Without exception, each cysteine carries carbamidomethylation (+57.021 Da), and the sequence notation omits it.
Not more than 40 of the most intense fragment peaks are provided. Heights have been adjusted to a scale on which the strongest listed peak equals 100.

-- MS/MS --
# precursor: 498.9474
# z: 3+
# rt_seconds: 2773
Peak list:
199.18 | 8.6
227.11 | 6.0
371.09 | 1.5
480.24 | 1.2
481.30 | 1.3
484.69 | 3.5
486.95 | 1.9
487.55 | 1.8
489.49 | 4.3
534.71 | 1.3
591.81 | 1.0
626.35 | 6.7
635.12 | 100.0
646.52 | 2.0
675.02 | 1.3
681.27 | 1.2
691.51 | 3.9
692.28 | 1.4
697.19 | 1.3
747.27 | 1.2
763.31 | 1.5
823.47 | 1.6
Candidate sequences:
1) LISNVIDAAHKEGK | very strong
Elemental formula: C65H111N19O21
Calculated monoisotopic mass: 1493.8202 Da
Intensity explained: 80%
From protein: Phosphoenolpyruvate-protein phosphotransferase (HNR31_000980, A0A7W0BY37)
Position in protein: 485-498
Organism: Thermaerobacillus caldiproteolyticus
Observed mass: 1493.820 Da
Stretches of unproven order: S3-V5, I6-E12, G13-K14
Identified fragments:
199.18 → a2
227.11 → b2
484.69 → y9^2+
635.12 → y12^2+
646.52 → b12^2+
691.51 → y13^2+

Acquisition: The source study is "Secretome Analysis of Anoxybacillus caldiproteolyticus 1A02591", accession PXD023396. Material from Thermaerobacillus caldiproteolyticus was analysed. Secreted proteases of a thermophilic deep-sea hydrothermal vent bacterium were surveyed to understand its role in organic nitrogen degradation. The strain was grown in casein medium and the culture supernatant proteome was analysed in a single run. Experimental condition: strain: 1A02591; material: culture supernatant (secretome); medium: casein medium (0.3% casein, 0.2% yeast extract, artificial seawater, pH 7.5); time: 12 h growth at 55°C; extract: TCA/acetone precipitated proteins, trypsin digest; genome: JAEILW000000000. The peptides result from digestion with trypsin. Instrument and fragmentation method: LTQ Orbitrap Elite, CID. Fragment tolerance: 0.5 m/z.